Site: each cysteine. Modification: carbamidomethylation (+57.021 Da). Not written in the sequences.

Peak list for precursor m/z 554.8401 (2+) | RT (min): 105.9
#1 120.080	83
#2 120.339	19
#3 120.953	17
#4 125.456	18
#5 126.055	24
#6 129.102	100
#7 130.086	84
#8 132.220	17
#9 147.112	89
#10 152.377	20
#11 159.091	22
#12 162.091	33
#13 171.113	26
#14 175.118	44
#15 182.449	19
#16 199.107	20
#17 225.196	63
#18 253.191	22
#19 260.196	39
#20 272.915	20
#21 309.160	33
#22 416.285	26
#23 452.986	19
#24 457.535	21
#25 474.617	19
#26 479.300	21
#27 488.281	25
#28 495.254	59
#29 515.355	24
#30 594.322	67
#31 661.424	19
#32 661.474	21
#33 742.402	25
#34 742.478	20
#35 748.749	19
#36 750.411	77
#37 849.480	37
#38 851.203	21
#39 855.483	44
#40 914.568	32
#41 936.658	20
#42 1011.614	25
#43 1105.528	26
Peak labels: [(147.112, "y1"), (260.196, "y2"), (416.285, "y4"), (515.355, "y5"), (742.478, "y7"), (914.568, "y9"), (1011.614, "y10"), (495.254, "b5"), (594.322, "b6"), (750.411, "b8"), (849.480, "b9"), (129.102, "y1-H2O"), (130.086, "y1-NH3")]
Peptide candidates:
  PPTAQVVGVLK	0.99
Calculated monoisotopic mass: 1107.6652 Da; Share of listed intensity explained: 46%; Bond coverage: 9 of 10; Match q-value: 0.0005; From protein: F-actin-capping protein subunit alpha-1 (CAPZA1, P52907)

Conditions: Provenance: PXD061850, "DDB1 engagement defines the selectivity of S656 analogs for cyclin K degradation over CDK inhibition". Material from Homo sapiens was analysed. The proteins were cleaved with trypsin. Run on Q Exactive HF, fragmented with HCD.